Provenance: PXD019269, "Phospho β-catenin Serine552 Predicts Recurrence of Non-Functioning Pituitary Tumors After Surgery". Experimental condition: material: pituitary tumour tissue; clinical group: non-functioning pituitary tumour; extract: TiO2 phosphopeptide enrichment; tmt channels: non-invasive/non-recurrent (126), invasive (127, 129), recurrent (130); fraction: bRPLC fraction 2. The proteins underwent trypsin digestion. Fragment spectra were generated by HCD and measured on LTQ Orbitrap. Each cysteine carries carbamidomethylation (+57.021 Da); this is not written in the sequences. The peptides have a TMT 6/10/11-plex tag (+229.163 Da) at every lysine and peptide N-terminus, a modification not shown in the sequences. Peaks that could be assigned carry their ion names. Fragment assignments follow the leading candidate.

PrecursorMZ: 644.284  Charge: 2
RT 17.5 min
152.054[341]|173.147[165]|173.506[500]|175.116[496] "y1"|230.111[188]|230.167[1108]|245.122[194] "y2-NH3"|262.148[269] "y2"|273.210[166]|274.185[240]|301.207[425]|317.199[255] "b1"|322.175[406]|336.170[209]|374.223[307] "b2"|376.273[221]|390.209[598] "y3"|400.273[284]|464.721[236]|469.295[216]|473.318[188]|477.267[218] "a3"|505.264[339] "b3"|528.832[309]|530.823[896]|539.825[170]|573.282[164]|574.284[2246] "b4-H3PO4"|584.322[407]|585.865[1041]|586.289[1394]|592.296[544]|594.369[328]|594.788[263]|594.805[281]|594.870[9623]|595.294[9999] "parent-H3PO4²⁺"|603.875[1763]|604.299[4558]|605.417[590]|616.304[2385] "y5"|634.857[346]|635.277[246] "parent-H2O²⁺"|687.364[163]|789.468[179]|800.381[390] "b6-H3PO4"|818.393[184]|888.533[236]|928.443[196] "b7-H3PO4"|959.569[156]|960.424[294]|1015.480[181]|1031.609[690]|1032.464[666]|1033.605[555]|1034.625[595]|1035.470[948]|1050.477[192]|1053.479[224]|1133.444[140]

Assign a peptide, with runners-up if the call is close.
SGMS(ph)PEQSR (confident)

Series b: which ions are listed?
b1, b2 and b3.

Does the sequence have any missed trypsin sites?
The peptide contains none.